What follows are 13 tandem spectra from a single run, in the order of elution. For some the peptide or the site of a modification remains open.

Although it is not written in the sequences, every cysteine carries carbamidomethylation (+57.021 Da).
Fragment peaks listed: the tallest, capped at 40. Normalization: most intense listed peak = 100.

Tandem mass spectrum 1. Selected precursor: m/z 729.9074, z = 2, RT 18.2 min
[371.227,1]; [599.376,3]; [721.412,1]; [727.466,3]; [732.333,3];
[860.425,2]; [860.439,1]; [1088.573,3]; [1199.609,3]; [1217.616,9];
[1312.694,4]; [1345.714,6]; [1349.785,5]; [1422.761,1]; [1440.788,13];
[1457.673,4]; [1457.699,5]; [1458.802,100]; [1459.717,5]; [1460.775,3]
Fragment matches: none made
Top candidate: no confident match

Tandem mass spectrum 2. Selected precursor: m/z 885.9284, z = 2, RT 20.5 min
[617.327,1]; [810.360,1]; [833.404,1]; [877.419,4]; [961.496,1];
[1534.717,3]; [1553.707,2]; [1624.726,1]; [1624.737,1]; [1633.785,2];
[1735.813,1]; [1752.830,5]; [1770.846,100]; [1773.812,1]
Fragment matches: none made
Top candidate: unassigned

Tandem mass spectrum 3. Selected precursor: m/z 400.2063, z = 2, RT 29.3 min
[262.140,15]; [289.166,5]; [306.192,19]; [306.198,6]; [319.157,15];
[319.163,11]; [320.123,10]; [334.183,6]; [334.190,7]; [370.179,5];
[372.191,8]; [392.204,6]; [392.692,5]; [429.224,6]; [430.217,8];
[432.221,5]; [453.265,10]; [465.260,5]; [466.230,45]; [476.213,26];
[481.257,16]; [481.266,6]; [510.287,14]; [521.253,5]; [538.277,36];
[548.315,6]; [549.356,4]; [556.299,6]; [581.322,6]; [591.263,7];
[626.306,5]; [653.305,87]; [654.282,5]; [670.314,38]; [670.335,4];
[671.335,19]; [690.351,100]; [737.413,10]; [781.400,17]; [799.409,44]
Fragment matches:
y2 +DK 262.140
y3 +G 319.163
y4 +F 466.230
b3 +VAY 334.183
b5 +FG 538.277
b6 +D 653.305
Top candidate: VAYFGDK [0.35] or something else [0.65]

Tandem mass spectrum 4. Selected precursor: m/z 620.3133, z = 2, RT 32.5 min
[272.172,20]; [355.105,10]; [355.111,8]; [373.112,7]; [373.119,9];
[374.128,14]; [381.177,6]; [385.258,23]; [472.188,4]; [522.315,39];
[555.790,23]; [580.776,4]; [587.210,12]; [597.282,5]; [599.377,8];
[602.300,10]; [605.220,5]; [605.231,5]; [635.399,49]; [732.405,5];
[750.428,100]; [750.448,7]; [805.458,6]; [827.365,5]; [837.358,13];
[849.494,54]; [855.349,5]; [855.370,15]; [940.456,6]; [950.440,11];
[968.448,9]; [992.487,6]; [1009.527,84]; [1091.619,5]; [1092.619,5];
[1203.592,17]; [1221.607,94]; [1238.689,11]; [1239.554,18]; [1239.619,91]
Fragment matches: none made
Top candidate: not identified

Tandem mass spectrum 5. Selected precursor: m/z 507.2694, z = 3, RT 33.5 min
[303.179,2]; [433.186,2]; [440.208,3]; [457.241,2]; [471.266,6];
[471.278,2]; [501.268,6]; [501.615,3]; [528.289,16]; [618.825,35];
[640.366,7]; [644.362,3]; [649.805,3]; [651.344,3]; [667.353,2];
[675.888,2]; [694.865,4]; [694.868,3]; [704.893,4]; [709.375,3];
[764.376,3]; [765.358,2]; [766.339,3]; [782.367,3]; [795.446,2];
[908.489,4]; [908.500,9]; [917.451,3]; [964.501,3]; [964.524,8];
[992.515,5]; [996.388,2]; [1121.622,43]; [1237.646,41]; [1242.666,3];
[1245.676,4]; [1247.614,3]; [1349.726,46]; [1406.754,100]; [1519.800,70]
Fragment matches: none made
Top candidate: no reliable match

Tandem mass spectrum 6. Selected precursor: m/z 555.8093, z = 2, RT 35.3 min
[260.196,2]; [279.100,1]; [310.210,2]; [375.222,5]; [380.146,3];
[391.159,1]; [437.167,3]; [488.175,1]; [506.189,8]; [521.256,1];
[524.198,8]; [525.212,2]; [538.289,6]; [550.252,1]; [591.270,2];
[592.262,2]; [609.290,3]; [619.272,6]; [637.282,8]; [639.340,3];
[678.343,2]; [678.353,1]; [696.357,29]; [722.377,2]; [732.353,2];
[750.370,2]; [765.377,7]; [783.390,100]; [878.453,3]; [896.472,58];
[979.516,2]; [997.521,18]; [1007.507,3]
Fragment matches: none made
Top candidate: unidentified

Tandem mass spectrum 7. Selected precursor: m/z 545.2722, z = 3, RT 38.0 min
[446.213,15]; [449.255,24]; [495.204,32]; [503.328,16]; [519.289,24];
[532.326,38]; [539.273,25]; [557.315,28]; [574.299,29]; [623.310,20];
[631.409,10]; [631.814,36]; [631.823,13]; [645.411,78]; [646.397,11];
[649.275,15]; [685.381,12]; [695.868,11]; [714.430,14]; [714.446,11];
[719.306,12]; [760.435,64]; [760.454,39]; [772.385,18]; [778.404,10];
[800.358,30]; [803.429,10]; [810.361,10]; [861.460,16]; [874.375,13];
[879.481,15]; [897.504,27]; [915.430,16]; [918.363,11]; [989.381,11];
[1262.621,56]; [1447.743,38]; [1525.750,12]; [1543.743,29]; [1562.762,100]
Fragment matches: none made
Top candidate: no reliable match

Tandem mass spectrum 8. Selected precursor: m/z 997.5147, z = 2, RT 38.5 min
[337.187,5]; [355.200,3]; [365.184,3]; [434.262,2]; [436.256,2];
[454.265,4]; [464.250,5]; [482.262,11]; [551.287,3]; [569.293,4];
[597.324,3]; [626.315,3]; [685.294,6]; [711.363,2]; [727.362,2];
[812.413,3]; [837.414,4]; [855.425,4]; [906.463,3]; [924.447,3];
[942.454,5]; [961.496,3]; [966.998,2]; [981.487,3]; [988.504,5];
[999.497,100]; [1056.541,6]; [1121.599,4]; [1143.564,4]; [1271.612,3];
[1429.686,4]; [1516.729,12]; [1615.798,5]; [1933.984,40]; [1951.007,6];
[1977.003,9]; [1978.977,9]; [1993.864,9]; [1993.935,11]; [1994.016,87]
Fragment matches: none made
Top candidate: not identified

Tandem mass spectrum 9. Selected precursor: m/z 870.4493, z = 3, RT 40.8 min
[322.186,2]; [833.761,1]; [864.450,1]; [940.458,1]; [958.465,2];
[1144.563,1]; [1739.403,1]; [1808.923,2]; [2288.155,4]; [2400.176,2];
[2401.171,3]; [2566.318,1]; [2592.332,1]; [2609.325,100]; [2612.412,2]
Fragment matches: none made
Top candidate: no confident match

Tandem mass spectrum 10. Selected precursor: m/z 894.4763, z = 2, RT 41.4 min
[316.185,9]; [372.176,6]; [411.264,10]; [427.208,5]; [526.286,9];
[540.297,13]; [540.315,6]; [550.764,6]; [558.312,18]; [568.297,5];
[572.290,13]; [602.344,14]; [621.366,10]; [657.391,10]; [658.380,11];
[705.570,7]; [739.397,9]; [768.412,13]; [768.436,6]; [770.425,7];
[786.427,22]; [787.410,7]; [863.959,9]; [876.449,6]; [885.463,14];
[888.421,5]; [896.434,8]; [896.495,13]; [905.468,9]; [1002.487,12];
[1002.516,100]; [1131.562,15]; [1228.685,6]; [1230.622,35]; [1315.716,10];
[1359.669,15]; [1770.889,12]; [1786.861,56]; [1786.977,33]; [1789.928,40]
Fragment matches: none made
Top candidate: unidentified

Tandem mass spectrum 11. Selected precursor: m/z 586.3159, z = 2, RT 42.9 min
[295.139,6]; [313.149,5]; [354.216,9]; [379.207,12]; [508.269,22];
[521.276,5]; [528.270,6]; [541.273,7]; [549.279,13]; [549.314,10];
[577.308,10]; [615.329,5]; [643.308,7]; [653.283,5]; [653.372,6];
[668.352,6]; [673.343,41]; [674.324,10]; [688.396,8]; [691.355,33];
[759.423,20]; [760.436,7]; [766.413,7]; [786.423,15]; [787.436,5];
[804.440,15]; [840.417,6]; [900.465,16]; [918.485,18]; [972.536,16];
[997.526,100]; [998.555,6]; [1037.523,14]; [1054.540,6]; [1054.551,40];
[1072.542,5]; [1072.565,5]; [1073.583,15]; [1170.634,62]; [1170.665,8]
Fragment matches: none made
Top candidate: no confident match

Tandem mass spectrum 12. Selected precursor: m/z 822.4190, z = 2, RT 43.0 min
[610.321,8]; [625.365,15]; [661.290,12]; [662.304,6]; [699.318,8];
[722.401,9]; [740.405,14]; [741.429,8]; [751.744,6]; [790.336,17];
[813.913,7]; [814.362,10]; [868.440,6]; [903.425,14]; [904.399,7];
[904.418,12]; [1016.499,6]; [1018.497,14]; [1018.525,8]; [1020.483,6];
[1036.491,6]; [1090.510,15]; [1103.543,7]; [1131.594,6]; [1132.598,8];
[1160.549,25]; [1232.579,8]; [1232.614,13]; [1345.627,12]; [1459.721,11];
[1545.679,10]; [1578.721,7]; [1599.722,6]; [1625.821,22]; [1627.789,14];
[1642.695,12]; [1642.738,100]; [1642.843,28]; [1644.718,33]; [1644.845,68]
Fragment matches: none made
Top candidate: none found
A peptide near this m/z would explain some peaks: LAINAGSILEDENQR, charge 2, m/z 821.92; its peaks: y5 661.290, y6 790.336, y8 1016.499, y10 1160.549, y12 1345.627

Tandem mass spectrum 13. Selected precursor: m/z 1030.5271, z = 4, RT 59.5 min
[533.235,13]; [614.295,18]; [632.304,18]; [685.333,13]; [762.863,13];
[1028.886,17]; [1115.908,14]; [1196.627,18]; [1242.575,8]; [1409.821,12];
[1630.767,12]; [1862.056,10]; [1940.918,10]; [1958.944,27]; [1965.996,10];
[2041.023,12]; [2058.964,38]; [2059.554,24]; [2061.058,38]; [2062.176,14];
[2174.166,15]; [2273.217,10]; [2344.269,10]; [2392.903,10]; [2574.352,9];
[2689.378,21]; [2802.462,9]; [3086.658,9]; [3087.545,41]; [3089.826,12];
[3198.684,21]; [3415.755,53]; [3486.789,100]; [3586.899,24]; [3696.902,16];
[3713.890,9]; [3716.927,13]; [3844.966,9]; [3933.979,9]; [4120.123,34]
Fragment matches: none made
Top candidate: not identified

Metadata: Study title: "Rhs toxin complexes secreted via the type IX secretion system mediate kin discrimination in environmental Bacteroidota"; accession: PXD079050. Organism: Chryseobacterium nematophagum. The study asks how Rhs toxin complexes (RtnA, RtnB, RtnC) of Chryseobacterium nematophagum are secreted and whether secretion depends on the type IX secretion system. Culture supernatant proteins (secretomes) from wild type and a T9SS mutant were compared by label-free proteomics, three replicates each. Conditions of this sample: material: culture supernatant (secreted proteins); time: overnight culture; extract: TCA precipitation. Proteolysis: trypsin. The instrument used was timsTOF HT.